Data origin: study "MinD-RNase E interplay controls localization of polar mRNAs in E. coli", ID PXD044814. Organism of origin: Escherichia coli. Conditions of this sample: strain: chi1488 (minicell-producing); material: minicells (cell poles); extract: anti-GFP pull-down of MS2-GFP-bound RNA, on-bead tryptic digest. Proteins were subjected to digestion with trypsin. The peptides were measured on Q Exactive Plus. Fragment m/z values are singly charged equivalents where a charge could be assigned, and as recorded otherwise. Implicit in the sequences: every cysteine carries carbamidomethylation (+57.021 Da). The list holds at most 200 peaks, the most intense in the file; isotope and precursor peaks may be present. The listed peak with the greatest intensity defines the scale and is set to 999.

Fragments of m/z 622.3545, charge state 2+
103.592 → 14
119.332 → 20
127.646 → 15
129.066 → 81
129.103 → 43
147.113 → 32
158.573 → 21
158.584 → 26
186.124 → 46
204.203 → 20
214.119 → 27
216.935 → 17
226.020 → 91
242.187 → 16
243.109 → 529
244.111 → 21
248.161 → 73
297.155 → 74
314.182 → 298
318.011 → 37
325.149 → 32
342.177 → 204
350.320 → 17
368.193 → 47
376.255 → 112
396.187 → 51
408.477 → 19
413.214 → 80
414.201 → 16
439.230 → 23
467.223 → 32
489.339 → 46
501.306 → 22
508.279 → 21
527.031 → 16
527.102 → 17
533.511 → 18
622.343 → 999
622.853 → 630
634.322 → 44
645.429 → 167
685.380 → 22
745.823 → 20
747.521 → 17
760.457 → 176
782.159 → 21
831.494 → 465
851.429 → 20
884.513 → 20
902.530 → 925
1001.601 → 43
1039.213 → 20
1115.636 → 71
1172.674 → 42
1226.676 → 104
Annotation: 147.113 -> y1 | 248.161 -> y2 | 376.255 -> y3 | 489.339 -> y4 | 645.429 -> y6 | 760.457 -> y7 | 831.494 -> y8 | 902.530 -> y9 | 1001.601 -> y10 | 501.306 -> y10^2 | 1115.636 -> y11 | 1172.674 -> y12 | 129.066 -> b2 | 243.109 -> b3 | 342.177 -> b4 | 413.214 -> b5 | 129.103 -> y1-18 | 884.513 -> y9-18 | 325.149 -> b4-17 | 396.187 -> b5-17 | 467.223 -> b6-17 | 851.429 -> b10-17 | 314.182 -> a4 | 186.124 -> int(NV-28) | 214.119 -> int(NV) | 242.187 -> int(IK) | 244.111 -> b3 isotope
Possible identities:
1. AGNVAADGVIKTK: near certain
PTMs: none | Chemical formula: C53H94N16O18 | Mass error: +1.0 ppm | Share of listed intensity explained: 60% | From protein: Elongation factor Ts (tsf, P0A6P3) | Protein positions: 53-65 | Organism: Escherichia coli | Observed mass: 1242.694 Da | Stretches of unproven order: G8-V9